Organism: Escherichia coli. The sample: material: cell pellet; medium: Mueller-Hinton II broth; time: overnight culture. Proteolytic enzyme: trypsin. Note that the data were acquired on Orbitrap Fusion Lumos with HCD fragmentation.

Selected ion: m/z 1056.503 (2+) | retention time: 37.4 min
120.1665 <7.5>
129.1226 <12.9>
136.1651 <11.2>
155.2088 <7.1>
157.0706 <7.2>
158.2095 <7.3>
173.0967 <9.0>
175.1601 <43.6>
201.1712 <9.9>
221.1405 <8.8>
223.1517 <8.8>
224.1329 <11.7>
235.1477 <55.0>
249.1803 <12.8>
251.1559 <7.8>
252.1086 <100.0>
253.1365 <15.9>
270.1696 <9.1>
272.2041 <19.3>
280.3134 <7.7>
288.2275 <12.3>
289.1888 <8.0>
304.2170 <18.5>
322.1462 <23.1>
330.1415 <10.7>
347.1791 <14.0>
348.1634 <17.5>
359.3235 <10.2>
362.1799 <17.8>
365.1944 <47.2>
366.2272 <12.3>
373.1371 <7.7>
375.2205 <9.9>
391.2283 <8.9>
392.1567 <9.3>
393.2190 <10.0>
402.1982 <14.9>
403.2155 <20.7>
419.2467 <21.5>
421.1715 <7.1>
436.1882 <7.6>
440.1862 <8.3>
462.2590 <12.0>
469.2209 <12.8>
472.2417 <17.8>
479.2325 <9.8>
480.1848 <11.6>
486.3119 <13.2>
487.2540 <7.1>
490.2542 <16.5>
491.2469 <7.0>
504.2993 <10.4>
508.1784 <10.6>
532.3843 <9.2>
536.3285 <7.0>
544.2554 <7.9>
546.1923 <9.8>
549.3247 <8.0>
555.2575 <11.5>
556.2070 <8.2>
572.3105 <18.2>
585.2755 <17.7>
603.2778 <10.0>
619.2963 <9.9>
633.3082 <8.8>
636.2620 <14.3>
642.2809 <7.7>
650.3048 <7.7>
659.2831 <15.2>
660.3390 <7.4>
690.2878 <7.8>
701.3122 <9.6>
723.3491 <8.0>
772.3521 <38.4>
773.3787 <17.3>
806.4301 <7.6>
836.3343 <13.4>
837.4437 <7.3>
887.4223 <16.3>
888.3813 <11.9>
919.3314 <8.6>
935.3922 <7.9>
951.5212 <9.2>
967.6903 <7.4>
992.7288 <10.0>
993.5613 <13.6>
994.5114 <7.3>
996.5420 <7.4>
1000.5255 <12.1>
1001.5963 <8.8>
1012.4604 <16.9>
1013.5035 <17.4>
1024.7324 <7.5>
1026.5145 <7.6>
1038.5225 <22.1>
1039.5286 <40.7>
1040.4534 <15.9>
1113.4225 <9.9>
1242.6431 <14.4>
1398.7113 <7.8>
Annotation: 636.2620 [y5] | 252.1086 [b2] | 365.1944 [b3] | 479.2325 [b4] | 650.3048 [b6] | 1398.7113 [y13-CH4SO] | 723.3491 [y13-NH3(2+)] | 347.1791 [b3-H2O] | 348.1634 [b3-NH3] | 690.2878 [b7-NH3] | 572.3105 [b11-H2O(2+)]
Rank 1: NHLNGNGVEIIDISPM[Oxidation]GC[Carbamidomethyl]R
Chance of being right: 90%
Calculated monoisotopic mass: 2110.9888 Da
Matched intensity: 18%
Bonds covered: 5 of 18
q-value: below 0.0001
Stretches of unproven order: N1-H2, G5-N6, G7-S14, P15-R19